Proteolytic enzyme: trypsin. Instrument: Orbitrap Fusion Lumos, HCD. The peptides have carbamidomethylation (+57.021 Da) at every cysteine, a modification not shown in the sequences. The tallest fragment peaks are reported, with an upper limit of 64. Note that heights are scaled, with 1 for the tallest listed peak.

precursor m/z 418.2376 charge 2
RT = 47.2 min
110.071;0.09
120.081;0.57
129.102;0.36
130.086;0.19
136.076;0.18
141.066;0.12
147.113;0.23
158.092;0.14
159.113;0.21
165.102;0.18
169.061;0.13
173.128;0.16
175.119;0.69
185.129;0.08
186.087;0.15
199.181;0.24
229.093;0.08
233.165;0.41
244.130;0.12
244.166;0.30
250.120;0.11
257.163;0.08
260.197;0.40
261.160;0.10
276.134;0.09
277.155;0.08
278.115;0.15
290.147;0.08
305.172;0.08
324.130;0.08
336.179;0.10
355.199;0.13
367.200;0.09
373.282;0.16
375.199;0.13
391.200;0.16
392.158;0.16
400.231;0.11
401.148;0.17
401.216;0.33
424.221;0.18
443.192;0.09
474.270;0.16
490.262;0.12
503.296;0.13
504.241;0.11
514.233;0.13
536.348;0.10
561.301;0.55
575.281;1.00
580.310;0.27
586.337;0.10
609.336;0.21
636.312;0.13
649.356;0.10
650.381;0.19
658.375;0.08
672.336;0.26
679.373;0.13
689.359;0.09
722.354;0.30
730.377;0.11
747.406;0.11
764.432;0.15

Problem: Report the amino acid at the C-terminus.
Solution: Lysine, symbol K.

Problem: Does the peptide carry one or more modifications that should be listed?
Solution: No, none.

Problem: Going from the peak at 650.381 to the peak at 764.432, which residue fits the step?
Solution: The observed gap, 114.051, agrees with the residue mass of asparagine (N), 114.043.

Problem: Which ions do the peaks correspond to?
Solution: 147.113 is y1 +K | 260.197 is y2 +L | 373.282 is y3 +I | 536.348 is y4 +Y | 650.381 is y5 +N | 764.432 is y6 +N | 186.087 is b2 +AN | 689.359 is b6 | 129.102 is y1-H2O | 130.086 is y1-NH3 | 747.406 is y6-NH3 | 169.061 is b2-NH3 | 672.336 is b6-NH3 | 158.092 is a2 | 391.200 is NYI internal | 392.158 is NNY internal | 136.076 is Imm-Y

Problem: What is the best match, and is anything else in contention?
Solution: ANNYILK (prob. 0.99)